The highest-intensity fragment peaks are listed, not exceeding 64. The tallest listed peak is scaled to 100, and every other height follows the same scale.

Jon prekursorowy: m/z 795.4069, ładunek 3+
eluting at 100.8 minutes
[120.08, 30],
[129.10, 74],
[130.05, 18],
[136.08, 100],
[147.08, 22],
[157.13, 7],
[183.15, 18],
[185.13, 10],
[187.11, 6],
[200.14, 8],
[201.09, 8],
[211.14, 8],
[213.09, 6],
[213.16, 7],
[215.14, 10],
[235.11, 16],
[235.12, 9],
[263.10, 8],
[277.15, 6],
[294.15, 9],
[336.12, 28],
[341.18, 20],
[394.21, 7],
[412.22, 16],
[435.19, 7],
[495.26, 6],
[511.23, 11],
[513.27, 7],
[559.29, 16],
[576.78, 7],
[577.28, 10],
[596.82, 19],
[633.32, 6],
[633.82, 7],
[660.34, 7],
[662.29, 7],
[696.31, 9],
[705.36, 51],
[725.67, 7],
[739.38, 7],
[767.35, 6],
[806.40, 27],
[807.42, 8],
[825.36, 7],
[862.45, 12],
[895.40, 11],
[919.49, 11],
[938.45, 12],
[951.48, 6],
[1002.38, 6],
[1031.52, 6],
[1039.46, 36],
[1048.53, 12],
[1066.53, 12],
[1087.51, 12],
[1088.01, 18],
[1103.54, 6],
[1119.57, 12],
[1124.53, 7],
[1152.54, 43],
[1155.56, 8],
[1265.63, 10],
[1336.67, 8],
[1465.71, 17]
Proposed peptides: {"DRFGGYAQSGLLAEITPDKAFQ": 0.90}
Error: +7.6 ppm
Protein match: Maltose/maltodextrin-binding periplasmic protein (malE, P0AEX9)
Position in protein: 91-112
Residues the ladder does not order: D1-Y6, S9-G10, P17-A20
Identified fragments: 120.08 = immonium F, 130.05 = y1-NH3, 136.08 = immonium Y, 147.08 = y1, 157.13 = internal-LA-CO, 185.13 = internal-LA, 200.14 = internal-KA, 201.09 = internal-AE, 213.09 = internal-PD, 215.14 = internal-IT, 235.11 = internal-YA, 294.15 = y2, 341.18 = internal-PDK, 412.22 = internal-PDKA, 511.23 = b10-H2O 2+, 559.29 = internal-PDKAF, 576.78 = b11 2+, 577.28 = b11 2+ M+1, 633.32 = b12 2+, 633.82 = b12 2+ M+1, 696.31 = b6, 705.36 = y6, 767.35 = b7, 806.40 = y7, 895.40 = b8, 919.49 = y8, 1031.52 = y9-NH3, 1039.46 = b10, 1048.53 = y9, 1119.57 = y10, 1152.54 = b11, 1265.63 = b12, 1336.67 = b13, 1465.71 = b14

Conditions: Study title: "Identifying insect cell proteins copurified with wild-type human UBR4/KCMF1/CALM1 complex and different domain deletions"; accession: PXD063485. The sample analysed here came from Trichoplusia ni. Complexes overexpressed in High Five cells, purified by HisTrap and size-exclusion chromatography; in-solution urea denaturation, DTT/IAA, digestion with trypsin, LysC or AspN (semi-specific N-terminal search); Orbitrap Exploris 480. The sample: strain: High Five cells; material: purified recombinant human UBR4/KCMF1/CALM1 complex with copurified insect proteins; extract: HisTrap affinity and size-exclusion purification. The peptides come from proteins digested with Asp-N. Acquisition details: instrument Orbitrap Exploris 480, fragmentation HCD.